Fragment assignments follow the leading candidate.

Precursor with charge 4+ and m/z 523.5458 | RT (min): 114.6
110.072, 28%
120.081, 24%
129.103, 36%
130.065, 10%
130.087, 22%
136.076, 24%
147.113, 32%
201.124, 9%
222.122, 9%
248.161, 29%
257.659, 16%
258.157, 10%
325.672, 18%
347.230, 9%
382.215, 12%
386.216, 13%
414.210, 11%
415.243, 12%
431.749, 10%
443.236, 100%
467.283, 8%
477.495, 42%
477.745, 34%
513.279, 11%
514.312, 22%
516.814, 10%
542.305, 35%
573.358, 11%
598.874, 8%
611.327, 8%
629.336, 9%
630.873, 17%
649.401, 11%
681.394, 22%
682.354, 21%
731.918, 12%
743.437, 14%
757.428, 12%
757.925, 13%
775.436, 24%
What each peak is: {"y1 +K": 147.113, "y2 +T": 248.161, "y3 +V": 347.230, "y8 2+": 467.283, "y9 2+ +V": 516.814, "y10 2+ +L": 573.358, "y11 2+ +D": 630.873, "y12 2+ +T": 681.394, "y13 2+ +T": 731.918, "y14 2+ +S": 775.436, "b2 +RT": 258.157, "b3 +Q": 386.216, "b4 +G": 443.236, "b4 2+": 222.122, "b5 +V": 542.305, "b6 +S": 629.336, "y1-H2O": 129.103, "y1-NH3": 130.087, "y11-CH4SO 2+": 598.874, "y12-CH4SO 2+": 649.401, "y14-CH4SO 2+": 743.437, "b6-H2O": 611.327, "a4": 415.243, "a5": 514.312, "VT internal": 201.124}
Sequence: RTQGVSTTDLVGRM[+15.9949]LLVTK
Confidence: 0.99
Other possibilities: none
Modifications: oxidation on M14; Precursor mass error: +1.1 ppm; Protein: Ethanolamine-phosphate cytidylyltransferase (PCYT2, Q99447); Position in protein: 140-158; Measured neutral mass: 2090.154 Da; Residues whose order the peaks leave open: R1-T2, G12-L16

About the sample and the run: Taxonomy: Homo sapiens. Conditions of this sample: method: Q Exactive, LC-MS/MS. Digestion enzyme: trypsin. Fragmentation by HCD.